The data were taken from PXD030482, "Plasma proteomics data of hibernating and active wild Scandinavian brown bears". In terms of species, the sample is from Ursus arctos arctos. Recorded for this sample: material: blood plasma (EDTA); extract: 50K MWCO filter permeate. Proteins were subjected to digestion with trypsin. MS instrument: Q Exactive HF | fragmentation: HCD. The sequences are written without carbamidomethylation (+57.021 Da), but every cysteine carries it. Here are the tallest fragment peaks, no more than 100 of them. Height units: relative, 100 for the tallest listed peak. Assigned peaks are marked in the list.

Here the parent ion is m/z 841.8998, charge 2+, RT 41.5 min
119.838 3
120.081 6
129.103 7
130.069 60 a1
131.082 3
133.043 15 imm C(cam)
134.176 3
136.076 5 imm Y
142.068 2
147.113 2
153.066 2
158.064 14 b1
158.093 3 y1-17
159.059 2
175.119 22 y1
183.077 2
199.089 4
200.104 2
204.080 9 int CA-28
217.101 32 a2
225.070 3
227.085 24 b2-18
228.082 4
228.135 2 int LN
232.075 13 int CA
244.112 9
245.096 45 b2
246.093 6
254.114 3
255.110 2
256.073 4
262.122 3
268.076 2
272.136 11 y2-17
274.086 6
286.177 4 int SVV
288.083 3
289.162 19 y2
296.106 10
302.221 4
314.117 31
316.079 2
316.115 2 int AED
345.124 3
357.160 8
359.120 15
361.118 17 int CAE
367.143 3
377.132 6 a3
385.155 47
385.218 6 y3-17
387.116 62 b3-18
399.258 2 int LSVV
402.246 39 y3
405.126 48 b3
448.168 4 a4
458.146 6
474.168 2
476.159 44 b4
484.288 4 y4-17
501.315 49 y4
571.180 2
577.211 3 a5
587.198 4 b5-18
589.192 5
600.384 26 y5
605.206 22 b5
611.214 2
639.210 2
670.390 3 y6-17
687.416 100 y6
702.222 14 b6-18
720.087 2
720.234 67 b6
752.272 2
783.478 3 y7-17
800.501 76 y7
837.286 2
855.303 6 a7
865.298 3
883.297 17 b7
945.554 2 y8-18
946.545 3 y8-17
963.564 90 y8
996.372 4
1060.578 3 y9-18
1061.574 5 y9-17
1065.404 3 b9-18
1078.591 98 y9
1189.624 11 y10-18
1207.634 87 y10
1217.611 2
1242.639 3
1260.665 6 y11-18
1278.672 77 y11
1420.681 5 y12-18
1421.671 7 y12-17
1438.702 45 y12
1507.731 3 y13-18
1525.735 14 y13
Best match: [+26.0157]-MSCAEDYLSVVLNR, fairly high
Modifications: an acetaldehyde adduct on the N-terminus | Theoretical neutral mass: 1681.7804 Da | Matched intensity: 85% | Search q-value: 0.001